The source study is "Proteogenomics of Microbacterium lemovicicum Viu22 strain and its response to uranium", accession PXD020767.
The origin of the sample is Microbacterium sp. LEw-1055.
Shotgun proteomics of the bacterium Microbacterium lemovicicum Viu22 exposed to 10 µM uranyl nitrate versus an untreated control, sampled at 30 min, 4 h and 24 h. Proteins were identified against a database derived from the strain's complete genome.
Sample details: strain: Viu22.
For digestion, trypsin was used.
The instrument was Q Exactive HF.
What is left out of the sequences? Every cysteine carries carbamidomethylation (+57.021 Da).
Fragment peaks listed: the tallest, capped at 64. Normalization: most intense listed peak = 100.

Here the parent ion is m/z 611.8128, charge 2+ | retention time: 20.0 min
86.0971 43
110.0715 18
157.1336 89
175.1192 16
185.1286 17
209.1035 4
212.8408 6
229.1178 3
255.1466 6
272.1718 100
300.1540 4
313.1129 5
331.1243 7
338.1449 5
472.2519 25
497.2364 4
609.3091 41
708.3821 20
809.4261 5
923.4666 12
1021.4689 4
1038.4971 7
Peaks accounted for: y1 +R 175.1192, y2 +P 272.1718, y4 +AE 472.2519, y5 +H 609.3091, y6 +V 708.3821, y7 +T 809.4261, y8 +N 923.4666, y9 +D 1038.4971, b2 +AI 185.1286, b3 +D 300.1540, y2-NH3 255.1466, y9-NH3 1021.4689, b5-H2O 497.2364, a2 157.1336, internal-HA 209.1035, internal-ID 229.1178, internal-DNT-H2O 313.1129, internal-DNT 331.1243, internal-HAE 338.1449, immonium L/I 86.0971, immonium H 110.0715
Peptide matches:
1) AIDNTVHAEPR, very high
Precursor mass error: +0.7 ppm; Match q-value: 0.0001